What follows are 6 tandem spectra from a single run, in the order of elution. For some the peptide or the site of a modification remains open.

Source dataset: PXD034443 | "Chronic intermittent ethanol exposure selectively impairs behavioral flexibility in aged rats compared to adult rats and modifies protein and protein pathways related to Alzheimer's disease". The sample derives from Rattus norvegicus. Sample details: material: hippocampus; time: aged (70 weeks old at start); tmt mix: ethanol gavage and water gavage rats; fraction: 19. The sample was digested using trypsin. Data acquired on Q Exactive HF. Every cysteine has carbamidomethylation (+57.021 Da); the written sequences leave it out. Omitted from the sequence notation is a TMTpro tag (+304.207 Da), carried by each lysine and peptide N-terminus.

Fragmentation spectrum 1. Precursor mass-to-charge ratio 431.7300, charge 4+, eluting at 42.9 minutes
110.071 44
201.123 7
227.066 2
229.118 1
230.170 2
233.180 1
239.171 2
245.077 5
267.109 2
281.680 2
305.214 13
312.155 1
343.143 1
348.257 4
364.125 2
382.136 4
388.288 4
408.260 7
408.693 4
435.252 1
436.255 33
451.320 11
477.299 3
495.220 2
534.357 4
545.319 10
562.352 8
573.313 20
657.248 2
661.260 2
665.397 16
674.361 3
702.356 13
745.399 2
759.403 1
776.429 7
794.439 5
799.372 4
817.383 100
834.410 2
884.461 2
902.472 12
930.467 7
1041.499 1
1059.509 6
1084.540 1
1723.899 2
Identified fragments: 817.383 = b4, 110.071 = imm H, 436.255 = b1, 573.313 = b2, 665.397 = y3, 702.356 = b3, 305.214 = tag ion, 902.472 = a5, 451.320 = y1, 545.319 = a2, 408.260 = a1, 201.123 = internal DI-CO, 930.467 = b5, 776.429 = y4-H2O, 1059.509 = b6, 245.077 = internal ED, 794.439 = y4, 382.136 = internal HED, 799.372 = b4-H2O, 534.357 = y2, 674.361 = a3, 267.109 = internal HE, 227.066 = internal ED-H2O, 364.125 = internal HED-H2O, 1723.899 = precursor, 495.220 = internal HEDI, 229.118 = internal DI, 1041.499 = b6-H2O
Peptide candidates: {"MHEDIEMT[Dehydrated]K": "high"}
Modified residues: dehydration on T8
Monoisotopic mass: 1722.8930 Da
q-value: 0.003

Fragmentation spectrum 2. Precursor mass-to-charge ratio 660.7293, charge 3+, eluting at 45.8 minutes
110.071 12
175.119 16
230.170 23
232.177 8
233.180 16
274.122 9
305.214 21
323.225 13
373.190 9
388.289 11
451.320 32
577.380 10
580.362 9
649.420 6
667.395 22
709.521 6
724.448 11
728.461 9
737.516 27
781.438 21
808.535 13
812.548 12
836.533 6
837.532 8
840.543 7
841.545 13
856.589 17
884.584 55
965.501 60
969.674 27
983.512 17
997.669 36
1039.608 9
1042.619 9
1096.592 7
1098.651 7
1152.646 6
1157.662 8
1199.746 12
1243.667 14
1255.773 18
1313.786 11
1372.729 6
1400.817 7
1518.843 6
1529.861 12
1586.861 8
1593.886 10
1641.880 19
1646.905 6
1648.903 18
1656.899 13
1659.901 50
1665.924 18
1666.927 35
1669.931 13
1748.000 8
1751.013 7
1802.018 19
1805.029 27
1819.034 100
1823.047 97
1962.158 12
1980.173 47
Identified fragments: 965.501 = y5-H2O, 884.584 = b2, 1980.173 = precursor, 997.669 = b3, 451.320 = y1, 969.674 = a3, 737.516 = b1, 667.395 = y3, 781.438 = y4, 305.214 = tag ion, 856.589 = a2, 983.512 = y5, 1243.667 = y7, 1199.746 = b4, 1529.861 = b7, 1313.786 = b5, 580.362 = y2, 1096.592 = y6, 1400.817 = b6, 709.521 = a1
Peptide candidates: {"KFIW[Oxidation]NSEK": "high"}
Modified residues: oxidation on W4
Monoisotopic mass: 1979.1662 Da
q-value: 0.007
Protein: Sodium/potassium-transporting ATPase subunit beta-1 (Atp1b1, P07340)

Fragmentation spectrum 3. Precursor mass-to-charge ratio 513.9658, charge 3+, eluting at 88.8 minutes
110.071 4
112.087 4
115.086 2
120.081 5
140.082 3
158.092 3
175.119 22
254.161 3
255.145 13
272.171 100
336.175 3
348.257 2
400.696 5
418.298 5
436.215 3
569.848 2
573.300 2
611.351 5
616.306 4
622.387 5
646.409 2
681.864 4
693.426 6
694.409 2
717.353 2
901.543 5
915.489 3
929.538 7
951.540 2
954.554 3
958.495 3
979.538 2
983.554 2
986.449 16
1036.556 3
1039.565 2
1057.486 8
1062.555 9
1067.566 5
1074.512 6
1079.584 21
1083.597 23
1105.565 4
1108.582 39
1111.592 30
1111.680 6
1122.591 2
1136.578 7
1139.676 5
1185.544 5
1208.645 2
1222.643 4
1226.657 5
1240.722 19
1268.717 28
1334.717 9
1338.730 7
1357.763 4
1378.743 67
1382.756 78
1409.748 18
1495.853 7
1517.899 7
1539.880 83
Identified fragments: -
Peptide candidates: no peptide assigned

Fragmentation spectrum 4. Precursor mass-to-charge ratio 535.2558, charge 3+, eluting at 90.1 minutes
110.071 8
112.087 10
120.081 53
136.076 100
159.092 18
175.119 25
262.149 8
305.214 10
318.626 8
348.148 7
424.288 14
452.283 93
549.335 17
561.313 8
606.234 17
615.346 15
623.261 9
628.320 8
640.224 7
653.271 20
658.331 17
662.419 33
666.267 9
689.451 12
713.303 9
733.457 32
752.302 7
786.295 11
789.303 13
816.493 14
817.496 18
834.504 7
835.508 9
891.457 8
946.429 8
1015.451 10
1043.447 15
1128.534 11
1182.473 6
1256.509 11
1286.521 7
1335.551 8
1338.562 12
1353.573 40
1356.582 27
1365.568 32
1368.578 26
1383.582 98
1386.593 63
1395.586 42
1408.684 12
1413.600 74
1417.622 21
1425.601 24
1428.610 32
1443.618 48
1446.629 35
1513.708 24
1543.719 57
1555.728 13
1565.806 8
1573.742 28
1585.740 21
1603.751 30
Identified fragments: -
Peptide candidates: unknown

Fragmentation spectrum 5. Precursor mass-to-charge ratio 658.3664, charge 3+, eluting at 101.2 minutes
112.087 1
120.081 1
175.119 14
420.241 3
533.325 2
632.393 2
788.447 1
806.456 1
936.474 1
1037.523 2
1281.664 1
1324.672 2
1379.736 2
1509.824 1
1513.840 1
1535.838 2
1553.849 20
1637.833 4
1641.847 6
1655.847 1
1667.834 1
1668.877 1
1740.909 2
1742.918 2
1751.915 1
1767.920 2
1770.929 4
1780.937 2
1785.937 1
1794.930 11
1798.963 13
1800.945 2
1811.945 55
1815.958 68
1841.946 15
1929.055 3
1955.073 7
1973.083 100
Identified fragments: -
Peptide candidates: unidentified

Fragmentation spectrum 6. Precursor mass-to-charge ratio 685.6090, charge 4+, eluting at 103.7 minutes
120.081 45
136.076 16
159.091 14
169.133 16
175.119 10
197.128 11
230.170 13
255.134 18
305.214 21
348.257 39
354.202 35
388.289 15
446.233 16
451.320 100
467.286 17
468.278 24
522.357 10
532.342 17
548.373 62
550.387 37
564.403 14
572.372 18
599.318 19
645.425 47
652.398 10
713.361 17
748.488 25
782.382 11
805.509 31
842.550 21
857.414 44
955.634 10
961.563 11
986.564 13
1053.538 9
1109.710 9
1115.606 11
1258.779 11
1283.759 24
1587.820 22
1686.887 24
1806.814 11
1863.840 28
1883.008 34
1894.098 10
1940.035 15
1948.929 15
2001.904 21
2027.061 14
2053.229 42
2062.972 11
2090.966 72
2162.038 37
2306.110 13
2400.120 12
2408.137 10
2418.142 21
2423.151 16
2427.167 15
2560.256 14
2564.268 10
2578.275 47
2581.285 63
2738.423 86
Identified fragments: 451.320 = y1, 2090.966 = b16, 857.414 = b5, 550.387 = y2, 1883.008 = y14, 1863.840 = b14, 468.278 = b1, 1686.887 = y12, 1587.820 = y11, 305.214 = tag ion, 599.318 = b2, 713.361 = b3, 136.076 = imm Y, 1940.035 = y15, 2027.061 = y16, 159.091 = imm W, 2062.972 = a16, 1806.814 = b13, 782.382 = b4-H2O, 1053.538 = b7
Peptide candidates: {"YMNSGPVVAMVWEGLNVVK with a calcium ion in place of two protons (+37.947 Da); the site is not settled": "high"}
Protein: Nucleoside diphosphate kinase B (Nme2, P19804)